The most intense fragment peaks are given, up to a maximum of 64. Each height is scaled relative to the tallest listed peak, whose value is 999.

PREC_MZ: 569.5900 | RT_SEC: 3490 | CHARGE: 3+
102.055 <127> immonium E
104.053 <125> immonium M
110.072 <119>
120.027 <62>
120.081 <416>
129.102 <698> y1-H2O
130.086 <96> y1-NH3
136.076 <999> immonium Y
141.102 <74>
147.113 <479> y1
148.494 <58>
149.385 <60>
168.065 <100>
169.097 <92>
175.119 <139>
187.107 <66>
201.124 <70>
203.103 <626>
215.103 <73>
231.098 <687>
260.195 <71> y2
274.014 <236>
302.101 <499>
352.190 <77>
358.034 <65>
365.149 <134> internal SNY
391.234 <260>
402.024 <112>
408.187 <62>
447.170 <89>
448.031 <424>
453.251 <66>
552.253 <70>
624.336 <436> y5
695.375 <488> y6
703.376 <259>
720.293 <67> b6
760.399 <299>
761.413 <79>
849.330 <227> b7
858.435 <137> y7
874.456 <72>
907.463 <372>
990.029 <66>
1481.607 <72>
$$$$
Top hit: MDKSEEEYASNYLK (highly likely)
Modified residues: none; Cleavages seen: 6 of 13; Stretches of unproven order: M1-E6, S10-Y12
Looks chimeric with: TEFGPSQPFK/2 at m/z 569.28, with 231.098 [b2]; 391.234 [y3]; 703.376 [y6]; 760.399 [y7]; 907.463 [y8]

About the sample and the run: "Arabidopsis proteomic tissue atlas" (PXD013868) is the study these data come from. The sample was obtained from Arabidopsis thaliana. Experimental condition: strain: Columbia-0; genotype: wild type. The peptides come from proteins digested with trypsin. For these measurements the instrument was Q Exactive HF and fragmentation was done by HCD.